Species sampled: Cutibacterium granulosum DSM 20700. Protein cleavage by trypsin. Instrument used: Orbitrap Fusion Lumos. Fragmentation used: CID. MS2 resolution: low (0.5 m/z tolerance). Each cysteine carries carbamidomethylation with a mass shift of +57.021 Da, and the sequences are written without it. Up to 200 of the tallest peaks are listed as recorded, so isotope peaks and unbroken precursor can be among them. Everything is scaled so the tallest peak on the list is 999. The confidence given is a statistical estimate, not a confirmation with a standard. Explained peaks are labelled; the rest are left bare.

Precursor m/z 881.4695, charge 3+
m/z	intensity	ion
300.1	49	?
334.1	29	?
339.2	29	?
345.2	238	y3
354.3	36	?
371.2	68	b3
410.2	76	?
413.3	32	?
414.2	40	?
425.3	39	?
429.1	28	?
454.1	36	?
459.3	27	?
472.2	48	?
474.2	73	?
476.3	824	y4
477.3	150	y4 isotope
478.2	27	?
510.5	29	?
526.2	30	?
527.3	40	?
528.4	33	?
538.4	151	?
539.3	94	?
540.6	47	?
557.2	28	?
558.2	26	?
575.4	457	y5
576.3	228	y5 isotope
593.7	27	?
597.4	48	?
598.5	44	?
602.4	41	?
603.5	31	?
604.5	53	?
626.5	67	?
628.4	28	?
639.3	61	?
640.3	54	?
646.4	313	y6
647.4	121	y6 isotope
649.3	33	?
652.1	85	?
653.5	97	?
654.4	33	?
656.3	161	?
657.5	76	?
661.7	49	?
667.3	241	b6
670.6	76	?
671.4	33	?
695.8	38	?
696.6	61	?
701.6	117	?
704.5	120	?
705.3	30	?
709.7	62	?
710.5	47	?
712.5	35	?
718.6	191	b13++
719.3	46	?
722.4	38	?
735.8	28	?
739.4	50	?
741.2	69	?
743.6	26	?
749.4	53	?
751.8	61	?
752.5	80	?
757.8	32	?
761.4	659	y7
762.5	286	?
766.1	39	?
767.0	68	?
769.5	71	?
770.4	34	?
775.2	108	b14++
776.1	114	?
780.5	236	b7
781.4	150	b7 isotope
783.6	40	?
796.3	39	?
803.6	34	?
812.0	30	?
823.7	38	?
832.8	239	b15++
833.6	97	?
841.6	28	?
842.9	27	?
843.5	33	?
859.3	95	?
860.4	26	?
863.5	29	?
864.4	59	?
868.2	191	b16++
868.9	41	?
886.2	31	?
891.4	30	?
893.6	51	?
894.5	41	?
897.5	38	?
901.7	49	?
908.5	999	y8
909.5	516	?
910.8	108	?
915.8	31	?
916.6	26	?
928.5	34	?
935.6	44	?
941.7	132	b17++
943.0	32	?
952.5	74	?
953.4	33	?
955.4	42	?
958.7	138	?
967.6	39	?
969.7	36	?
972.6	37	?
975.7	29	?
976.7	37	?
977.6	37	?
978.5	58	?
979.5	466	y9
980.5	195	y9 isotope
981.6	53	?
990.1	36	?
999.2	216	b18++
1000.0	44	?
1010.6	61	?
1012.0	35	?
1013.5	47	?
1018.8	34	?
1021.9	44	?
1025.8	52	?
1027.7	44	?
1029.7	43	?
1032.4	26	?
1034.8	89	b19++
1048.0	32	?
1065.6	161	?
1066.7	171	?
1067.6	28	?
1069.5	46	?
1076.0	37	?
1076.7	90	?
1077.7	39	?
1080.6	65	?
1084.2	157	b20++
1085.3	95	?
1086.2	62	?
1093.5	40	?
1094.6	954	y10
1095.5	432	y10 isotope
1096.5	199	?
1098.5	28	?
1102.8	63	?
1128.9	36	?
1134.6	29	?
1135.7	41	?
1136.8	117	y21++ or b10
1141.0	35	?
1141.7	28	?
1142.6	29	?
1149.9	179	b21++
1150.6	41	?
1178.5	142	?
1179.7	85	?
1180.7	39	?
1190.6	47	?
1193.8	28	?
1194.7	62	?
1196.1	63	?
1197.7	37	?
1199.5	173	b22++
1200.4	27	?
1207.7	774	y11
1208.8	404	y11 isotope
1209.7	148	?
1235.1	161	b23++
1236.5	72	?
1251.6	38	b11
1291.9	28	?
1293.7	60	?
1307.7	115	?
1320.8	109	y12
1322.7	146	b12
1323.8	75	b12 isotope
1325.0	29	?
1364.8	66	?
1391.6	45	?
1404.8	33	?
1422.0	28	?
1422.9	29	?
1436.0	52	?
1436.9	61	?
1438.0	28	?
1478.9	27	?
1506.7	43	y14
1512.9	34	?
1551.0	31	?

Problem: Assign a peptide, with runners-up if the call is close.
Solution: LEKPQAIENLDAIIDAFDAVMVAR
Confidence: 99%